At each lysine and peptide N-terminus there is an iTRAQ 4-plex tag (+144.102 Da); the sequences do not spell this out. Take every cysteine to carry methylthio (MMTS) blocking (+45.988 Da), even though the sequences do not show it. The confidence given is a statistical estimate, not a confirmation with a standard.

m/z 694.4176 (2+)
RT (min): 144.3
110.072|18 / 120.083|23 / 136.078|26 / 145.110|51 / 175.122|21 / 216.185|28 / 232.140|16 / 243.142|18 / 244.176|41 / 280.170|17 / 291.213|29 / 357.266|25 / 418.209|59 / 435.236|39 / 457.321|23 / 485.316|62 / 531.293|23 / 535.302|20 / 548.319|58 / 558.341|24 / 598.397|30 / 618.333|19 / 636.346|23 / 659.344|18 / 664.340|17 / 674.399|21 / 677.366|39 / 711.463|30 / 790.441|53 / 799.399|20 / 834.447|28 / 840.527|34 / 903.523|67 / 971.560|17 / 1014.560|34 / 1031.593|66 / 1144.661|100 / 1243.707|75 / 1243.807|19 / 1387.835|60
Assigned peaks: y1 (175.122), y3 (435.236), y4 (548.319), y5 (677.366), y6 (790.441), y7 (903.523), y8 (1031.593), y9 (1144.661), b1 (244.176), b2 (357.266), b3 (485.316), b4 (598.397), b6 (840.527), y3-NH3 (418.209), y4-NH3 (531.293), y5-H2O (659.344), y8-NH3 (1014.560), a1 (216.185), a3 (457.321), precursor (1387.835), Y immonium (136.078), intact tag (145.110)
Putative peptide: VLQLLELPYR 99%
Modifications: only the fixed ones
Molecular formula: C63[13C]3H110N15[15N]O16
Monoisotopic mass: 1386.8357 Da
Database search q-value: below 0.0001
Taxon: Acidithiobacillus ferrooxidans
Stretches of unproven order: P8-Y9

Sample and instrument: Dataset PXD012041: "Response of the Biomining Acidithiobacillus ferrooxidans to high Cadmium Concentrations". Sample source (organism): Acidithiobacillus ferrooxidans ATCC 53993. Conditions of this sample: strain: ATCC 53993; material: cells; itraq mix: control (114), adapted to 100 mM CdSO4 (115), 60 min shock in 75 mM CdSO4 (116). Protease used: trypsin. Which instrument? TripleTOF 5600.